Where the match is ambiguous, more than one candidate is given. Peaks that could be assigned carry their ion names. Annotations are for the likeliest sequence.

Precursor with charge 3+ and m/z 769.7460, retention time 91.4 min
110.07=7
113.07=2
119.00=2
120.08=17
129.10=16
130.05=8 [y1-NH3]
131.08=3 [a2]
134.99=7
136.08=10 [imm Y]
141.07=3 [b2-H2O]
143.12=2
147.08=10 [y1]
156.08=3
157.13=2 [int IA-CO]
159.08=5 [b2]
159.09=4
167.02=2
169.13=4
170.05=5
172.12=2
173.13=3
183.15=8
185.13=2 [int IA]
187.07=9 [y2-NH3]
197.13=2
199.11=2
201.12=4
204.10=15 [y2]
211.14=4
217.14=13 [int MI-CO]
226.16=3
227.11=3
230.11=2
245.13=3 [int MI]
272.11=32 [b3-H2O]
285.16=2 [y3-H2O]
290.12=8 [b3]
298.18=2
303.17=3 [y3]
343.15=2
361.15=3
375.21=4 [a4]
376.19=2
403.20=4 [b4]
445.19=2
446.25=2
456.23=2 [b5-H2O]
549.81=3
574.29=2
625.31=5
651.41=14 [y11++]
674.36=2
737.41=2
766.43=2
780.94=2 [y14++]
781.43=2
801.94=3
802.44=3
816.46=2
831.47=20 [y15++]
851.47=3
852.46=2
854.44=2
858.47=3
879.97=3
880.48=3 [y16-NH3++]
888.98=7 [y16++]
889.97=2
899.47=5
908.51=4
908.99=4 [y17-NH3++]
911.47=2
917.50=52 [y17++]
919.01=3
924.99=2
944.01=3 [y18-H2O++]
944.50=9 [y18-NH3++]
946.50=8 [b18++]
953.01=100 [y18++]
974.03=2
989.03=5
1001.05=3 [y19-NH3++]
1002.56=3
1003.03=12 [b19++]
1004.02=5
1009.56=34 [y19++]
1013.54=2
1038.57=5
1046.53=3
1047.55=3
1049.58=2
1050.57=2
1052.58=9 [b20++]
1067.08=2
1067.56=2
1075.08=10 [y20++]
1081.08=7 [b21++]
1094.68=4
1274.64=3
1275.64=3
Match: GTMIAGDTSGDYRRLLLAIVGQ
Confidence in the match: almost certain, 99%
Mods: none
Intensity explained: 66%
Protein's organism: Homo sapiens
Residues whose order the peaks leave open: G1-T2, S9-D11, Y12-A18

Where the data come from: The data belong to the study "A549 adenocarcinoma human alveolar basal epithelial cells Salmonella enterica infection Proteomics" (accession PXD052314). Species in the dataset: Escherichia coli and Homo sapiens. Sample conditions: strain: A549; material: cells. Enzyme: none (no digestion step). Mass spectrometer Orbitrap Exploris 480, fragmentation HCD.